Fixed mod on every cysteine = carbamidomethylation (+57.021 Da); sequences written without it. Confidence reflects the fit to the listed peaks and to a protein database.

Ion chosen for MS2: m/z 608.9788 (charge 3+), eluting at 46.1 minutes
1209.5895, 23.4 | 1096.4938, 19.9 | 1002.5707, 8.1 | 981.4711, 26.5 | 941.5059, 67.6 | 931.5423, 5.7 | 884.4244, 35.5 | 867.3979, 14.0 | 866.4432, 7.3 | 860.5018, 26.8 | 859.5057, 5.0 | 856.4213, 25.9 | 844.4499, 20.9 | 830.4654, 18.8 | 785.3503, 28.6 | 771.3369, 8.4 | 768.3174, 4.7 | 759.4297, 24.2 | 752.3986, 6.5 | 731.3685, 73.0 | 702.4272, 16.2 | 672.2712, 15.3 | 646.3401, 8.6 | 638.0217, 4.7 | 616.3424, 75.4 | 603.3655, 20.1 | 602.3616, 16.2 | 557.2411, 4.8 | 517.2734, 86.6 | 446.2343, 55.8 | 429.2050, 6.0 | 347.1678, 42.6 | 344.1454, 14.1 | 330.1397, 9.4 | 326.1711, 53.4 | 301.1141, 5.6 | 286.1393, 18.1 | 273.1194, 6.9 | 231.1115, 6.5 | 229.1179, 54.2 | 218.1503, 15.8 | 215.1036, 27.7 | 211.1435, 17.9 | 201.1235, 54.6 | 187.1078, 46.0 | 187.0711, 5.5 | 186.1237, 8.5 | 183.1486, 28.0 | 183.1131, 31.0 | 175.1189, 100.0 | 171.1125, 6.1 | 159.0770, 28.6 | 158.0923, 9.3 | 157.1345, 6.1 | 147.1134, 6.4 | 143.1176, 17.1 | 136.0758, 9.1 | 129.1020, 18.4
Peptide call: IDDNGNRVPLDVAVGDR
How sure: fair
Runners-up: IDDNGNRVPIDVAVGDR [speculative]
I/L variants: identical fragment masses.
Observed mass: 1823.915 Da
Peak labels (top candidate): VA-CO internal = 143.1176, y1-NH3 = 158.0923, VA internal = 171.1125, y1 = 175.1189, PL-CO internal = 183.1486, DV-CO internal = 187.1078, a2 = 201.1235, PL internal = 211.1435, DV internal = 215.1036, b2 = 229.1179, y2-NH3 = 273.1194, DVA internal = 286.1393, PLD internal = 326.1711, y3-NH3 = 330.1397, b3 = 344.1454, y3 = 347.1678, y4-NH3 = 429.2050, y4 = 446.2343, y5 = 517.2734, y6 = 616.3424, y7 = 731.3685, b7 = 785.3503, y8 = 844.4499, y16²⁺ = 856.4213, b8-NH3 = 867.3979, b8 = 884.4244, y9 = 941.5059, b9 = 981.4711, b11 = 1209.5895

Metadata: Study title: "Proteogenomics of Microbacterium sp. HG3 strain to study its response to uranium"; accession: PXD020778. Species of origin: Microbacterium sp. Sample conditions: strain: HG3. Proteolysis: trypsin. The instrument was Q Exactive HF.